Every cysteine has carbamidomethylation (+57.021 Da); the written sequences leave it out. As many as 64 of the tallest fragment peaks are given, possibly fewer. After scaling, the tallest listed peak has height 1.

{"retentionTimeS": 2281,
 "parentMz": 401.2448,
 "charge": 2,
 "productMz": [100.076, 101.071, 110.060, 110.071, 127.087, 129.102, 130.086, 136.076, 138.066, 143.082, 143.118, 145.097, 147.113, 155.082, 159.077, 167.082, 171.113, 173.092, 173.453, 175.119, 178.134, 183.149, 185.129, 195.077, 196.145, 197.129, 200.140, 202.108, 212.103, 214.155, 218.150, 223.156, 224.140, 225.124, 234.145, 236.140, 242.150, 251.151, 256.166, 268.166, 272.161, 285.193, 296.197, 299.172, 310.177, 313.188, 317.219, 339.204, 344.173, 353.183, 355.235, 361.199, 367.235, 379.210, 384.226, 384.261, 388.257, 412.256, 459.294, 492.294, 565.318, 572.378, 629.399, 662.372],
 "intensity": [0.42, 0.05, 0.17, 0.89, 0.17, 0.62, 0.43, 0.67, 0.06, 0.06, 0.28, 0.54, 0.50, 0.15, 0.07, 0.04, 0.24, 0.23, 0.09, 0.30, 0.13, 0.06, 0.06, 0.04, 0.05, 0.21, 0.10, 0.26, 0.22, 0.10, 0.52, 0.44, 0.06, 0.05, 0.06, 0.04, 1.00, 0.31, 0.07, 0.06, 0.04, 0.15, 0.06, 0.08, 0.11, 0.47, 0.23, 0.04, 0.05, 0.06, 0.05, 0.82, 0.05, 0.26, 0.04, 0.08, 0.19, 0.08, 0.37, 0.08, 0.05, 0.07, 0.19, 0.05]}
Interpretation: ATGIAAVAK (prob. 99%)
Elemental formula: C35H64N10O11
Calculated mass: 800.4756 Da
Share of listed intensity explained: 44%
Backbone bonds with an ion: 7 of 8
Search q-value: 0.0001
Protein: Outer membrane autotransporter barrel domain protein (HMPREF0397_1639, D5REK4)
Location: 2076-2084
Precursor neutral mass: 800.475 Da
Stretches of unproven order: A1-T2
Annotation:
129.102 → y_1-H2O+
130.086 → y_1-NH3+
145.097 → a_2+
147.113 → y_1+
155.082 → b_2-H2O+
173.092 → b_2+
200.140 → y_2-H2O+
212.103 → b_3-H2O+
218.150 → y_2+
242.150 → internal GIA
256.166 → internal IAA
272.161 → internal TGI
313.188 → internal GIAA
317.219 → y_3+
355.235 → internal IAAV
388.257 → y_4+
459.294 → y_5+
572.378 → y_6+
629.399 → y_7+

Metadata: This one is from Fusobacterium nucleatum subsp. nucleatum ATCC 23726. The sample: strain: ATCC 23726; material: cells; genome: NZ_CP028109.1. The proteins underwent trypsin digestion. Which instrument and fragmentation? Orbitrap Fusion and HCD.